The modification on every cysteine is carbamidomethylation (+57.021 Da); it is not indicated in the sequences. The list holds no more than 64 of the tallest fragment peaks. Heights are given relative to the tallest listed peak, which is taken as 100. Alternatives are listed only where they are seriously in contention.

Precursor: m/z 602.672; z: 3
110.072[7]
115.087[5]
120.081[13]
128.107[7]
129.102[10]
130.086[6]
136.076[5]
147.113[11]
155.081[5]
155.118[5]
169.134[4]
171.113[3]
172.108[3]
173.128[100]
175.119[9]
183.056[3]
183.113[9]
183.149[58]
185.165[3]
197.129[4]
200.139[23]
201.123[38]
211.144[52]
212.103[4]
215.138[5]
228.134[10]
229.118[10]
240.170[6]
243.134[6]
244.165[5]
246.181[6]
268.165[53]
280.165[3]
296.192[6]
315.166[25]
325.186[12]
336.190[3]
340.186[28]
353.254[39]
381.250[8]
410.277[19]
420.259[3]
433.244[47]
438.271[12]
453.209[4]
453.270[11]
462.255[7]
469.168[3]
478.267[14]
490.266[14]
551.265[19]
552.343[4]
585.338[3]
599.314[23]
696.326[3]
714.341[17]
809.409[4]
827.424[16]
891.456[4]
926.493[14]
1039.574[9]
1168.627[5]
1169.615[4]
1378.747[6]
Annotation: y1 +K at 147.113; y2 +V at 246.181; y4 +SE at 462.255; y5 +H at 599.314; y6 +N[+0.9840] at 714.341; y7 +L at 827.424; y8 +V at 926.493; y9 +I at 1039.574; y10 +E at 1168.627; y12 +PL at 1378.747; b2 +SI at 201.123; b3 +N at 315.166; y1-H2O at 129.102; y1-NH3 at 130.086; y6-H2O at 696.326; y7-H2O at 809.409; b2-H2O at 183.113; a2 at 173.128; int NLP at 325.186; int PLE at 340.186; int INLP at 438.271; int LN[+0.9840]HS at 453.209; int LPLE at 453.270; int N[+0.9840]HSE at 469.168; int PLEIV at 552.343; imm. H at 110.072
Proposed peptide: SINLPLEIVLN[+0.9840]HSEVK
Chance of being right: 0.99
Lower-ranked matches: nothing close
PTMs: deamidation on N11
Calculated mass: 1804.9935 Da
Explained intensity: 45%
Backbone bonds with an ion: 12 of 15
Neutral mass: 1804.994 Da

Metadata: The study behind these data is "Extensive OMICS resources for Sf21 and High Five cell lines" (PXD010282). Organisms in this study: Spodoptera frugiperda and Trichoplusia ni. The sample: strain: Sf21; material: cells; extract: tryptic peptides, high pH reversed-phase prefractionated; method: MaxQuant Andromeda peak list, HCD FTMS. For digestion, trypsin was used. The peak lists were processed by MaxQuant, which moves fragments of known charge to their 1+ m/z.